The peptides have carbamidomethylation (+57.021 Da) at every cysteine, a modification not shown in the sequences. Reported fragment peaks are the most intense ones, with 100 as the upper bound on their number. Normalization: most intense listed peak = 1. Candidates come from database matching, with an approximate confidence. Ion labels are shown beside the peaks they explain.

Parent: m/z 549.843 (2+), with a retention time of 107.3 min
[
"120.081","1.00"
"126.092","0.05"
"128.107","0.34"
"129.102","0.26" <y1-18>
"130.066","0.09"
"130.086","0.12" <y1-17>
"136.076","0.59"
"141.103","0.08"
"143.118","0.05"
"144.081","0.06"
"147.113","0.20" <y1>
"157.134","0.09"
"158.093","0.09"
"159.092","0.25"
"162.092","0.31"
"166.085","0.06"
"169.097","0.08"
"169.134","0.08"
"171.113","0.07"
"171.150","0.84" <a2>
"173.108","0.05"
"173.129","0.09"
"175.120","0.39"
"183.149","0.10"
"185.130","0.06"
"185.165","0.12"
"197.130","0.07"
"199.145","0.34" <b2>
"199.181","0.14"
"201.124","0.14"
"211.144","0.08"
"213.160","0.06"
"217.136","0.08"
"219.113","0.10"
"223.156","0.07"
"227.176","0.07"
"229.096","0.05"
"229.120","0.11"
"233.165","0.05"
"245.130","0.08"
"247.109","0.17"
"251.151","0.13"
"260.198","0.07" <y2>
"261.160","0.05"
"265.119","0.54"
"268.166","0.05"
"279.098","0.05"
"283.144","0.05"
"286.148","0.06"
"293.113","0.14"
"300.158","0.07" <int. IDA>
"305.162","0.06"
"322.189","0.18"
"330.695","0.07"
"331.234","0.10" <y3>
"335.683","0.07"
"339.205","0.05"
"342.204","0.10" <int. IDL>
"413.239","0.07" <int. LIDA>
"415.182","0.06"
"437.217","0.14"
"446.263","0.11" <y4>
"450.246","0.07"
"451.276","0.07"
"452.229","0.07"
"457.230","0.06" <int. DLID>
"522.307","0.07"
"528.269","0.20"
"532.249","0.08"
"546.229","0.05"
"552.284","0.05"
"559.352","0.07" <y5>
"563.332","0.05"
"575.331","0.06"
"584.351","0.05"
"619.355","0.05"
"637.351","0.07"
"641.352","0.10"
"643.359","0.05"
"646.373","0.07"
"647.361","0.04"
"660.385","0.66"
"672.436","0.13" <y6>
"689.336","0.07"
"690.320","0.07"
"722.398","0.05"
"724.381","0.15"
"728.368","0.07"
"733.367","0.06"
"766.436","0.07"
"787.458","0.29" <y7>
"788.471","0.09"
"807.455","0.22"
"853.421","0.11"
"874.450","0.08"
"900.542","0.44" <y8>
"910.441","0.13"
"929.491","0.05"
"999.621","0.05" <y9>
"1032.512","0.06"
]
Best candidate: VVIDLIDAIK
Assignment confidence: almost certain, 99%
Mods: none
Elemental formula: C51H91N11O15
Calculated mass: 1097.6696 Da
Intensity explained: 25%
Cleavages seen: 9 of 9
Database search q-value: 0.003
From protein: Homeostasis protein (IHoP, A0A1Q0AL85)
Location: 556-565
Protein's organism: Bombyx mori
Order not shown by the fragments: none

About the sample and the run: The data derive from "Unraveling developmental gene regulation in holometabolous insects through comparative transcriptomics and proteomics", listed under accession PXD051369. Organism: Bombyx mori. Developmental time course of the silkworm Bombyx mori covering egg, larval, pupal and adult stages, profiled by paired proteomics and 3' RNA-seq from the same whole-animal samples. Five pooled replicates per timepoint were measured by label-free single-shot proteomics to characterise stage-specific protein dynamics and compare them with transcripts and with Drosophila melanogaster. Sample details: material: whole animal; time: pupa, day 3 post-pupation; stage: pupa. Proteins were subjected to digestion with trypsin. Data were collected with HCD fragmentation on Orbitrap Exploris 480.